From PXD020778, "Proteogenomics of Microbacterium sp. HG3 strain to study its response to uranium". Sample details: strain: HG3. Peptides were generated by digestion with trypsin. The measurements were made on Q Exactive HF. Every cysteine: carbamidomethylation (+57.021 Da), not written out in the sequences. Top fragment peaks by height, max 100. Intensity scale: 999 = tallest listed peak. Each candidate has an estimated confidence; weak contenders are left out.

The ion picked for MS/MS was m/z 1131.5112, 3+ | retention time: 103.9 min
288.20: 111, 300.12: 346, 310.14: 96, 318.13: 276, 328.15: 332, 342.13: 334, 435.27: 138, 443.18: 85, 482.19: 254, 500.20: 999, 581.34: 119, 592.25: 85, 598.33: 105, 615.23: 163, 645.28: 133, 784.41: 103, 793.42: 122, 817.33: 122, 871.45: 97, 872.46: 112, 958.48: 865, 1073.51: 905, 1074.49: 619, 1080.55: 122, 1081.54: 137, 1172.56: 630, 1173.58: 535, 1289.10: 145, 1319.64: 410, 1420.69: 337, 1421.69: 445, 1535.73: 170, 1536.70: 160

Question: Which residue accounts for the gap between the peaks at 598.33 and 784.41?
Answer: The gap is 186.08, which matches tryptophan (W), residue mass 186.08.

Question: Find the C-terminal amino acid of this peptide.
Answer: Residue: arginine (R).

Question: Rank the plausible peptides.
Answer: TTDPETGDPVLRDPDTM[+15.9949]DTFVDSSWYFLR
Estimated probability: 99%

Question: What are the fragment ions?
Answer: y2+ +LR (288.20), y3+ +F (435.27), y4+ +Y (598.33), y5+ +W (784.41), y6+ +S (871.45), y7+ +S (958.48), y8+ +D (1073.51), y9+ +V (1172.56), y10+ +F (1319.64), y11+ +T (1420.69), y12+ +D (1535.73), b3+ +TTD (318.13), b6+ +PET (645.28), b8+ +GD (817.33), b3-H2O+ (300.12), int(PET-H2O) (310.14), int(PET) (328.15), int(DPE) (342.13), int(TDPE) (443.18), int(PETGD) (500.20), int(PVLRD) (581.34), y11+ isotope (1421.69)

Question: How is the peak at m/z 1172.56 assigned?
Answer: Peak at m/z 1172.56, assigned y9+: the last 9 residues (VDSSWYFLR), charge 1+.